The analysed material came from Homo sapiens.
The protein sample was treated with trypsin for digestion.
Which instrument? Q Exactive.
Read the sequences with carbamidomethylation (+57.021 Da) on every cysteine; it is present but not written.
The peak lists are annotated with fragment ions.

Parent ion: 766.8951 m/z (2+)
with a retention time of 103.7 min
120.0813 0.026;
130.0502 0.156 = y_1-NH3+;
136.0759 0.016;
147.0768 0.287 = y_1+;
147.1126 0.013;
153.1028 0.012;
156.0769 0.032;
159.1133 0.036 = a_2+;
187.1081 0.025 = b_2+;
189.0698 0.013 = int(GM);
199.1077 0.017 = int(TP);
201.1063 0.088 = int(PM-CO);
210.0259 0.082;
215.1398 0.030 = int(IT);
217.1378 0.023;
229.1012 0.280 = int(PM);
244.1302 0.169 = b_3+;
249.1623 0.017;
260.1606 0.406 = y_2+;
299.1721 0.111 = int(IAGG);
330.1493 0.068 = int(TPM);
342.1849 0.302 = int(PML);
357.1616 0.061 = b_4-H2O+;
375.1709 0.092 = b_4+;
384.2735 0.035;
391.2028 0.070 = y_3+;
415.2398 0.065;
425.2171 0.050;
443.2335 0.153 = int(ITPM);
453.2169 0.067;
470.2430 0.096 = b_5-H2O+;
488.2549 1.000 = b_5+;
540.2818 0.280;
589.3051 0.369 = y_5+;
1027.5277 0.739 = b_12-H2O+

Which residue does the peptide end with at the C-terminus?
The residue is glutamine (Q).

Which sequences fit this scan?
SVGMIAGGTGITPMLQ (confident)

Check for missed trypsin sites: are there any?
No.